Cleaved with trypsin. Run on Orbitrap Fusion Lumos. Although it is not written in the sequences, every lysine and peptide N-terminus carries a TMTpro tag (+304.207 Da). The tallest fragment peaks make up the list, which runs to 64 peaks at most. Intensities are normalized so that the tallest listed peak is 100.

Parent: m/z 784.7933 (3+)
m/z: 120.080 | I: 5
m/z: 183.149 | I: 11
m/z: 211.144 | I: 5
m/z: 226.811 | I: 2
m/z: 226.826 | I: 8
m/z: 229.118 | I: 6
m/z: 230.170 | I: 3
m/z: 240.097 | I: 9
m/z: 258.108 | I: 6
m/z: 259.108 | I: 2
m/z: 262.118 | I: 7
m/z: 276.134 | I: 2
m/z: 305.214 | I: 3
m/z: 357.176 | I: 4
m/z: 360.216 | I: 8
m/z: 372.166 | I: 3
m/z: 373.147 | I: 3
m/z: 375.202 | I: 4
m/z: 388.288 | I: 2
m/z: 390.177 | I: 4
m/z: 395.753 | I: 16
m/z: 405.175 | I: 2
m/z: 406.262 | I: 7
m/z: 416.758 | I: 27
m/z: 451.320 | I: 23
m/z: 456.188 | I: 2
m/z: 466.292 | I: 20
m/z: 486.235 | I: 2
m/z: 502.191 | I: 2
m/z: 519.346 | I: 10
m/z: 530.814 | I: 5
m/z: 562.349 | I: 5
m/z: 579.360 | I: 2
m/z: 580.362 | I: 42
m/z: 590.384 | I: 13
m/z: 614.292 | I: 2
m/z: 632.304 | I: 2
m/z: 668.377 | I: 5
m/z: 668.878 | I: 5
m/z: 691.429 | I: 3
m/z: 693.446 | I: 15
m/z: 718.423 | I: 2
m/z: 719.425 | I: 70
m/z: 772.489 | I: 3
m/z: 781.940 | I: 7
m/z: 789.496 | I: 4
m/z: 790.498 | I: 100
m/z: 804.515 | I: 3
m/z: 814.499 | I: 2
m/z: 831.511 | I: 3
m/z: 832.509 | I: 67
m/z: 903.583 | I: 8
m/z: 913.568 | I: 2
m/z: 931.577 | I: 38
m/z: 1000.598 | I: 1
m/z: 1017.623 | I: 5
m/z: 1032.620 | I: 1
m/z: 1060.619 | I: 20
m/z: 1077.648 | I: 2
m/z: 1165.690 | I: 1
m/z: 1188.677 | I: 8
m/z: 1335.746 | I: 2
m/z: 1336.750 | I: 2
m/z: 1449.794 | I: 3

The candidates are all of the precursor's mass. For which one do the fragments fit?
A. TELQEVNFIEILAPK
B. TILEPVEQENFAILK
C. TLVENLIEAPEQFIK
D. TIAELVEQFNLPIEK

D; TIAELVEQFNLPIEK. A count of matched b and y ions gives 2 for A, 3 for B, 3 for C and 17 for D.

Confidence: almost certain, 99%
Identified fragments: [(451.320, "y1"), (580.362, "y2"), (693.446, "y3"), (790.498, "y4"), (395.753, "y4²⁺"), (903.583, "y5"), (1017.623, "y6"), (406.262, "b1"), (519.346, "b2"), (590.384, "b3"), (719.425, "b4"), (832.509, "b5"), (931.577, "b6"), (1060.619, "b7"), (1188.677, "b8"), (1335.746, "b9"), (1449.794, "b10"), (562.349, "y2-H2O"), (772.489, "y4-H2O"), (1000.598, "y6-NH3"), (814.499, "b5-H2O"), (913.568, "b6-H2O"), (691.429, "a4"), (804.515, "a5"), (1032.620, "a7"), (183.149, "int(LP-CO)"), (211.144, "int(LP)"), (229.118, "int(VE)"), (240.097, "int(EQ-H2O)"), (258.108, "int(EQ)"), (262.118, "int(FN)"), (276.134, "int(QF)"), (357.176, "int(VEQ)"), (375.202, "int(FNL)"), (390.177, "int(QFN)"), (405.175, "int(EQF)"), (120.080, "immonium F"), (305.214, "cleaved tag"), (1336.750, "b9 13C")]